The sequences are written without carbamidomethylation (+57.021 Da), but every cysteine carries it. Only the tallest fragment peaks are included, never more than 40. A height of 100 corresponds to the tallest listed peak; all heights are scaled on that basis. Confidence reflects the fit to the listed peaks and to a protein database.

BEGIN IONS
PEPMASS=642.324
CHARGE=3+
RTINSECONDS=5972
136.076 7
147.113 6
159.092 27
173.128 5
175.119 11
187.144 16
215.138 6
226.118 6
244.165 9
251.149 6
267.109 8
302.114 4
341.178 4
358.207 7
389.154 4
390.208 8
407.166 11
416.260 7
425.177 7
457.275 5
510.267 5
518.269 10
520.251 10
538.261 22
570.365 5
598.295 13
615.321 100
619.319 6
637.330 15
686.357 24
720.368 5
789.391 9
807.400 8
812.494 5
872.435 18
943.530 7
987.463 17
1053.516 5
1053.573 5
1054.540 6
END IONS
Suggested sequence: EHSALVTSIDWAPQTNR (near certain)
Modifications: none
Monoisotopic mass: 1923.9439 Da
Explained intensity: 74%
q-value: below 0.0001
From protein: Actin-related protein 2/3 complex subunit (A0A5K4F1Q8)
Order not shown by the fragments: E1-H2, S3-A4, T7-I9, T15-N16
Assignments:
  615.321 y5
  159.092 imm(W)
  686.357 y6
  538.261 b5
  872.435 y7
  987.463 y8
  637.330 b6
  598.295 y5-NH3
  407.166 b4-H2O
  175.119 y1
  518.269 y4
  520.251 b5-H2O
  390.208 y3
  807.400 b8-H2O
  267.109 b2
  425.177 b4
  619.319 b6-H2O
  226.118 int PQ
  720.368 b7-H2O
  1053.516 b10
  510.267 a5
  302.114 int DW

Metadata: The specimen is from Schistosoma mansoni. Sample conditions: material: male head; time: adult, 45 days after mouse infection; sex: male. Protein digestion was performed with trypsin.